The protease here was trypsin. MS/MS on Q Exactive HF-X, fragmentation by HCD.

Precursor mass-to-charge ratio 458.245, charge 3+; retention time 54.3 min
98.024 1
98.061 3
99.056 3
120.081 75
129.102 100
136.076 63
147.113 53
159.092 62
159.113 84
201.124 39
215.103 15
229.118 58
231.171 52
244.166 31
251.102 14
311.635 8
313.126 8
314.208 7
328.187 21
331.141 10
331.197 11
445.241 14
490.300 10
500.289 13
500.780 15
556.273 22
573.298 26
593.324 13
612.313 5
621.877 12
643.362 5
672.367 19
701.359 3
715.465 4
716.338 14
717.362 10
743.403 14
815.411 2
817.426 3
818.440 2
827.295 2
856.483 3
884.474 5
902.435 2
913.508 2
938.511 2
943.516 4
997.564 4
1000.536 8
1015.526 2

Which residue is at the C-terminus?
Lysine, written K.

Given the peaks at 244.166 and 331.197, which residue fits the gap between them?
The peaks are 87.031 apart, matching serine (S) with residue mass 87.032.

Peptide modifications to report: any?
No modifications to list.

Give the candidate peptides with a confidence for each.
#1 SVWGSLAVQNSPK, 99%

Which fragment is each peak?
y1 (147.113) | y2 (244.166) | y3 (331.197) | y4 (445.241) | y5 (573.298) | y6 (672.367) | y7 (743.403) | y8 (856.483) | y9 (943.516) | y10 (1000.536) | y10++ (500.780) | b7 (701.359) | y1-H2O (129.102) | y5-NH3 (556.273) | b6-H2O (612.313) | a2 (159.113) | int(WGS-H2O) (313.126) | int(WGS) (331.141) | Imm-W (159.092)

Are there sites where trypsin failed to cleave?
Zero.

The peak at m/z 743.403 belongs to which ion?
Ion: y7. m/z: 743.403. Corresponds to the last 7 residues (AVQNSPK), charge 1+.

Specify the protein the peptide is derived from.
Negative elongation factor E (Nelfe, P19426), residues 347 to 359.

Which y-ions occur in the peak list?
y1, y2, y3, y4, y5, y6, y7, y8, y9 and y10.